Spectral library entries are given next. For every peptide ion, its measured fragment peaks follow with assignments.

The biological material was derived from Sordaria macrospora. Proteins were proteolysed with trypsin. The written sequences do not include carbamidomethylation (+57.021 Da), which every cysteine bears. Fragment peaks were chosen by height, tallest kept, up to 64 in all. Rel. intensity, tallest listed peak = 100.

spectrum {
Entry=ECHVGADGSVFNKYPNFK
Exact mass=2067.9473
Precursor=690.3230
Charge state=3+
ProductMz	I	Ion
147.113	12	y1
196.603	10
209.139	12	internal HV-CO
212.102	11	internal PN
226.118	11
237.134	9	internal HV
243.145	6	internal NK
262.118	7	internal FN
290.080	4	b2
294.181	18	y2
318.120	10
336.129	10
359.170	9	internal PNF
373.185	5
381.134	5
390.213	4	y3-H2O
408.222	4	y3
409.127	34	b3-H2O
427.139	48	b3
480.206	13
488.252	9	y4-NH3
498.211	5	a4
505.277	100	y4
508.193	13	b4-H2O
526.207	15	b4
529.274	7	y8^2
529.776	12
565.219	5	b5-H2O
594.299	14
636.254	5	b6-H2O
650.329	11
668.338	55	y5
684.655	15
708.850	6
751.281	8	b7-H2O
764.367	9
769.293	8	b7
772.372	12	y14^2
772.880	30
796.430	26	y6
808.303	4	b8-H2O
822.410	13
826.316	5	b8
877.325	14
878.316	7
890.945	15
893.443	5	y7-NH3
894.427	4
895.336	45	b9-H2O
910.482	25	y7
911.474	21
913.350	21	b9
914.341	8
976.386	18
994.399	23	b10-H2O
1012.414	4	b10
1013.407	12
1039.484	7
1040.506	17
1057.546	41	y8
1142.469	4
1258.590	4
1301.654	3
1544.733	6
}
P(correct): 0.99

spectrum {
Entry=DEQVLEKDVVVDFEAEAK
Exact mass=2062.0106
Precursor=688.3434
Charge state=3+
ProductMz	I	Ion
147.112	10	y1
171.148	10
175.118	3
181.061	5
185.165	5
187.108	7	internal DV-CO
201.087	5	internal EA
215.102	8	internal DV
217.082	18	a2
218.149	21	y2
235.107	6	internal DF-CO
240.134	6
243.134	3	internal LE
245.076	20	b2
249.159	5
263.101	5	internal DF
277.117	6	internal FE
313.115	4
314.172	3	internal DVV
329.181	6	y3-H2O
347.193	7	y3
373.134	30	b3
392.144	6	internal DFE
399.270	8
418.230	25	y4
442.264	7	internal KDVV
463.183	10	internal DFEA
472.201	18	b4
479.228	13	b8^2
486.252	9	internal LEKD
487.250	14
547.272	14	y5
585.317	19
592.221	7
663.262	3
675.348	3	y12^2
676.332	3	y6-H2O
684.386	14
694.340	57	y6
713.374	4
714.330	12	b6
783.455	6
785.413	11
809.367	100	y7
845.940	3	y15^2
856.457	23
890.427	3	y8-H2O
901.456	6	y16-NH3^2
908.433	82	y8
909.425	7
939.430	10	b8-H2O
957.451	80	b8
969.544	12
1007.504	35	y9
1028.517	5	a9
1056.521	67	b9
1057.508	5
1085.602	7
1106.558	9	y10
1132.596	6
1155.593	17	b10
1163.564	9
1221.584	10	y11
1615.144	3
}
P(correct): 0.99